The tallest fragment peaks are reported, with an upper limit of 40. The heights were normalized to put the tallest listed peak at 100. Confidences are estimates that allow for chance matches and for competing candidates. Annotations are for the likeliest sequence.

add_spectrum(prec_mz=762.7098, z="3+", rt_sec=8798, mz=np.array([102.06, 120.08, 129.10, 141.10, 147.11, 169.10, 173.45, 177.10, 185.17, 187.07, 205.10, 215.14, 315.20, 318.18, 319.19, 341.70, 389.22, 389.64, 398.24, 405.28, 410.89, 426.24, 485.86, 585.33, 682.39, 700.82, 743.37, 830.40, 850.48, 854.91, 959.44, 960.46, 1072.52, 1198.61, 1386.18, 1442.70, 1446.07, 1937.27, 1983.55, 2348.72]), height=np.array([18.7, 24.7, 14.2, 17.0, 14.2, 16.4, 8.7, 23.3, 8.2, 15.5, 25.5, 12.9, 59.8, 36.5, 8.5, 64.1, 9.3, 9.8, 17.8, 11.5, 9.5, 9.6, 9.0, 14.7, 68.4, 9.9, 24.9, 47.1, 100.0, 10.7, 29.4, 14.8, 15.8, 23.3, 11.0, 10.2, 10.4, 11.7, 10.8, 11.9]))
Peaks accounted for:
147.11: y1 +K
315.20: y3 +PA
743.37: y8
830.40: y9 +S
959.44: y10 +E
1072.52: y11 +L
398.24: b4
129.10: y1-H2O
426.24: y4-H2O
102.06: E immonium
Interpretation: LGINPIMMSAGELESGNAGEPAK
Est. probability: 0.90
Chemical formula: C96H160N26O34S2
Mass error: +1.9 ppm
Bonds covered: 7 of 22
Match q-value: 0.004
Source protein: Ribulose bisphosphate carboxylase/oxygenase activase, chloroplastic (LOC112286996, A0A2K1K246)
Taxon: Physcomitrium patens
Neutral mass: 2285.108 Da
Order taken from the database: L1-N4, P5-E12, G16-E20, P21-A22

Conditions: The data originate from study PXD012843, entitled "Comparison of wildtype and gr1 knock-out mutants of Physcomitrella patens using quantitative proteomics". Sampled organism(s): Physcomitrium patens. Sample details: material: protonema; treatment: high light; time: 1 h; mixed genotypes: wild type background (plastid roGFP2 sensor line) and gr1 knockout. The peptides result from digestion with trypsin. Fragmentation was carried out by HCD, with Q Exactive as the instrument.